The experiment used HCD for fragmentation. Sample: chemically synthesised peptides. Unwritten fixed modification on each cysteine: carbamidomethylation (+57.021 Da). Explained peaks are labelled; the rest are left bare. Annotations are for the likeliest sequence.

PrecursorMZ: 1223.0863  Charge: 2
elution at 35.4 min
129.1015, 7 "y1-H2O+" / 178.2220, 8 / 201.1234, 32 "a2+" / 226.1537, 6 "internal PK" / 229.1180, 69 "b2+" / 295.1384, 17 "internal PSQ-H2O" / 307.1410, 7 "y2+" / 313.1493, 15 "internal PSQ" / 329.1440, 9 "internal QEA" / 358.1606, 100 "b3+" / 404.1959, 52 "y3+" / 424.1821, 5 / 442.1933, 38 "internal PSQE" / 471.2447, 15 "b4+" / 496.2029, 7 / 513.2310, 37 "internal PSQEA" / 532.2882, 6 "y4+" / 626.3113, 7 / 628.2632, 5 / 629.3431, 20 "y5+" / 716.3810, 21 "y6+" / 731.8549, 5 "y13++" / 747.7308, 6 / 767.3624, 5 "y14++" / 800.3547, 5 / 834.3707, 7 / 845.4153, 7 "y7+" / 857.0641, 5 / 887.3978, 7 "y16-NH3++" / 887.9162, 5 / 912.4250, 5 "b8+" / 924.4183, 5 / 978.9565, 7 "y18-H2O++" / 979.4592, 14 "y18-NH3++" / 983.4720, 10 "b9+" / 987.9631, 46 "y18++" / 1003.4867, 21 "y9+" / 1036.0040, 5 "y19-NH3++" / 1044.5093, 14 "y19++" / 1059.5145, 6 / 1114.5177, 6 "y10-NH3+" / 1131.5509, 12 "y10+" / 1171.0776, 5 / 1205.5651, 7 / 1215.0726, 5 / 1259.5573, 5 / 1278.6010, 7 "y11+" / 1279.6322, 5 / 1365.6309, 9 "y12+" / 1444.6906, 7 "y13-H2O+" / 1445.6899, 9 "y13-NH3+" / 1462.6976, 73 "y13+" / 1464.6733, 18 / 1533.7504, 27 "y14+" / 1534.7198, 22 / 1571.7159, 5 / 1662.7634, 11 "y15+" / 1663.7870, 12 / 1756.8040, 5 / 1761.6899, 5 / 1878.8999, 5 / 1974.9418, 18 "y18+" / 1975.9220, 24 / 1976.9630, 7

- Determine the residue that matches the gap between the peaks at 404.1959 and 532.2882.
  Difference 128.0923, in line with lysine (K) (residue mass 128.0950).

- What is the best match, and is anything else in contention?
  - DLELPSQEAPSFQGTESPKPCK (high, 99%)

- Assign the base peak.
  m/z 358.1606, ion b3+, the first 3 residues (DLE), charge 1+.

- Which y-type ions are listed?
  y2, y3, y4, y5, y6, y7, y9, y10, y11, y12, y13, y14, y15, y18 and y19.

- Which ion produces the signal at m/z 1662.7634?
  The peak at m/z 1662.7634 is the ion y15+, which here means the last 15 residues (EAPSFQGTESPKPCK), charge 1+.

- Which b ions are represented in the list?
  b2, b3, b4, b8 and b9.